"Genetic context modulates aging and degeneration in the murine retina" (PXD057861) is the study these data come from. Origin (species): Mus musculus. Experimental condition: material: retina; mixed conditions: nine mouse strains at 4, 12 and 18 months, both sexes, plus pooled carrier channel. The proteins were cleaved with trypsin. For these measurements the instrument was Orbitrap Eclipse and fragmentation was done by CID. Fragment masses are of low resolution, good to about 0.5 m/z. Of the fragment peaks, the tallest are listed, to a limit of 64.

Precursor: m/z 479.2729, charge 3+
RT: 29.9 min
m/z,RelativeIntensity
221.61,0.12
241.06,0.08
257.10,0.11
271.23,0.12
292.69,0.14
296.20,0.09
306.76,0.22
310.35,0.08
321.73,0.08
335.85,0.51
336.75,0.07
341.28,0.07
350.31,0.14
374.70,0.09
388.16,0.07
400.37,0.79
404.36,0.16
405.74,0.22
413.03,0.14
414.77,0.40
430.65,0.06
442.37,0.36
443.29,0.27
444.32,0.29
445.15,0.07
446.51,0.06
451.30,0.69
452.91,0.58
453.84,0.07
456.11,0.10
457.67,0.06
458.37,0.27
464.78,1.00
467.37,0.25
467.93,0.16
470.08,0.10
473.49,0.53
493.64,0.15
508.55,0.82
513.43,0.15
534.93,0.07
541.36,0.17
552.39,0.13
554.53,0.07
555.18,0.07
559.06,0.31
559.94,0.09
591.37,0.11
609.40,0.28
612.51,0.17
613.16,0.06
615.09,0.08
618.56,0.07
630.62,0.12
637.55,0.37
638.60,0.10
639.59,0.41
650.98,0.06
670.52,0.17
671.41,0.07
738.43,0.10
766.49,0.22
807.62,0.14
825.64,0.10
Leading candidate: [TMTpro]-HVEEEGK[TMTpro], probability 0.98
Modifications: a TMTpro tag on the N-terminus and a TMTpro tag on K7
Theoretical neutral mass: 1434.7964 Da
Matched intensity: 47%
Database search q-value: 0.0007
Precursor neutral mass: 1434.797 Da
Peptide ends: one end was not made by the enzyme
Marked peaks: 451.30 -> y1, 508.55 -> y2, 637.55 -> y3, 766.49 -> y4, 442.37 -> b1, 541.36 -> b2, 271.23 -> b2²⁺, 670.52 -> b3, 335.85 -> b3²⁺, 400.37 -> b4²⁺, 464.78 -> b5²⁺, 493.64 -> b6²⁺, 513.43 -> a2, 473.49 -> parent-H2O³⁺, 638.60 -> y3 13C, 671.41 -> b3 13C